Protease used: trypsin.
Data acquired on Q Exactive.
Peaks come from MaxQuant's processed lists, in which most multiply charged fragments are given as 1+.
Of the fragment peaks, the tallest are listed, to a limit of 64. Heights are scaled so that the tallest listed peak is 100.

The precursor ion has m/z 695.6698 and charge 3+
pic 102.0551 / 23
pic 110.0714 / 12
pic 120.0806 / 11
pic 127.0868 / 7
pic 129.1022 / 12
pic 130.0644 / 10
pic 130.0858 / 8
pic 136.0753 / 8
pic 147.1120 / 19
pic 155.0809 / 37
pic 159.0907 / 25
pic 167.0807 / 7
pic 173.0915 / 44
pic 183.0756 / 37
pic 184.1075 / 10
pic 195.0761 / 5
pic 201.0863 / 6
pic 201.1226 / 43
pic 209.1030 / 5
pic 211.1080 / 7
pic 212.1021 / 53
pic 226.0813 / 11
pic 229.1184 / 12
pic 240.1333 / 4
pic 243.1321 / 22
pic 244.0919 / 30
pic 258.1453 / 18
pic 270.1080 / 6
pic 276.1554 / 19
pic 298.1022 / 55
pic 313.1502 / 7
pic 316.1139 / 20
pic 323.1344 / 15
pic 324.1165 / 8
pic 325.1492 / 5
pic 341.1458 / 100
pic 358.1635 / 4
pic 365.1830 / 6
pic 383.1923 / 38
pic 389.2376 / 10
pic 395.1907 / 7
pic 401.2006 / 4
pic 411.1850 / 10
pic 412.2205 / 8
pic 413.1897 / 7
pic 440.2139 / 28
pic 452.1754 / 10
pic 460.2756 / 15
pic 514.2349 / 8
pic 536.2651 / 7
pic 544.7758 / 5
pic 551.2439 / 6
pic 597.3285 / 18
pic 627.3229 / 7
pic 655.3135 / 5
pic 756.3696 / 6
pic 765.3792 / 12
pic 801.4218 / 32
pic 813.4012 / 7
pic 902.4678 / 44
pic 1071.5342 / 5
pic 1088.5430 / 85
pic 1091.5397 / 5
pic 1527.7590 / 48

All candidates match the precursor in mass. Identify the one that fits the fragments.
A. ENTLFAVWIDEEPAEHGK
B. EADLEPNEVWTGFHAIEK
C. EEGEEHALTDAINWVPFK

Answer: B (EADLEPNEVWTGFHAIEK). b and y ions matched to peaks: 2 for A, 12 for B and 2 for C.

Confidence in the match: 99%
Fragment assignments: a1 102.0551, Imm-H 110.0714, Imm-F 120.0806, y1-18 129.1022, y1-17 130.0858, y1 147.1120, Imm-W 159.0907, a2 173.0915, b2-18 183.0756, internal-PN-28 184.1075, b2 201.0863, internal-DL-28 201.1226, internal-HA 209.1030, internal-PN 212.1021, internal-NE-18 226.0813, internal-DL 229.1184, internal-LE 243.1321, internal-NE 244.0919, y2-18 258.1453, y2 276.1554, b3-18 298.1022, b3 316.1139, internal-EPN-18 323.1344, internal-EPN 341.1458, y3 389.2376, b4-18 411.1850, internal-GFHA 413.1897, internal-PNEV 440.2139, y4 460.2756, y9-17(2+) 536.2651, y9(2+) 544.7758, y5 597.3285, y7 801.4218, y8 902.4678, y9-17 1071.5342, y9 1088.5430, y13 1527.7590